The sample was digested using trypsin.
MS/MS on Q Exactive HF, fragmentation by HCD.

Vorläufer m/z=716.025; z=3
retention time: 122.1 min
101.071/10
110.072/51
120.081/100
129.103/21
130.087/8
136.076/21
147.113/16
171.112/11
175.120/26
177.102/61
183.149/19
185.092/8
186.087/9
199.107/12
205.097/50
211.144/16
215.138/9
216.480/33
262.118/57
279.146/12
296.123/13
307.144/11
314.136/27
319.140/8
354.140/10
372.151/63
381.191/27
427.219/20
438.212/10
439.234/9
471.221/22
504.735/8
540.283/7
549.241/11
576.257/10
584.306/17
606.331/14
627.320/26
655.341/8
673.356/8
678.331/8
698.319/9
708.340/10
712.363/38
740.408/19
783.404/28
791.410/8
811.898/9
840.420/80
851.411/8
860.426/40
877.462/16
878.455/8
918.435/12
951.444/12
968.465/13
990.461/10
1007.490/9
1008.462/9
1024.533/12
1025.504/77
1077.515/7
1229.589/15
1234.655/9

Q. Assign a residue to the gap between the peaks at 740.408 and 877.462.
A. Between the peaks lies a gap of 137.054, matching histidine (H), for which the residue mass is 137.059.

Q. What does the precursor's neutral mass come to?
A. M = (m/z − 1.00728) × 3 = 2145.053 Da.

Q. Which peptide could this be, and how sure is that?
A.
1. LPTDPSGDEPIFHISHIDR, probability 99%

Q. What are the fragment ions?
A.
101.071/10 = ?
110.072/51 = H immonium
120.081/100 = F immonium
129.103/21 = ?
130.087/8 = ?
136.076/21 = ?
147.113/16 = ?
171.112/11 = ?
175.120/26 = y1
177.102/61 = ?
183.149/19 = a2
185.092/8 = ?
186.087/9 = ?
199.107/12 = ?
205.097/50 = ?
211.144/16 = b2
215.138/9 = ?
216.480/33 = ?
262.118/57 = ?
279.146/12 = ?
296.123/13 = int. PTD-H2O
307.144/11 = ?
314.136/27 = int. PTD
319.140/8 = ?
354.140/10 = ?
372.151/63 = ?
381.191/27 = ?
427.219/20 = b4
438.212/10 = ?
439.234/9 = y7²⁺
471.221/22 = ?
504.735/8 = ?
540.283/7 = y4
549.241/11 = ?
576.257/10 = ?
584.306/17 = ?
606.331/14 = ?
627.320/26 = y5
655.341/8 = ?
673.356/8 = y11-H2O²⁺
678.331/8 = y18³⁺
698.319/9 = ?
708.340/10 = ?
712.363/38 = ?
740.408/19 = y6
783.404/28 = ?
791.410/8 = ?
811.898/9 = y14²⁺
840.420/80 = ?
851.411/8 = y15-H2O²⁺
860.426/40 = y15²⁺
877.462/16 = y7
878.455/8 = ?
918.435/12 = ?
951.444/12 = ?
968.465/13 = y17²⁺
990.461/10 = ?
1007.490/9 = ?
1008.462/9 = ?
1024.533/12 = y8
1025.504/77 = ?
1077.515/7 = ?
1229.589/15 = ?
1234.655/9 = y10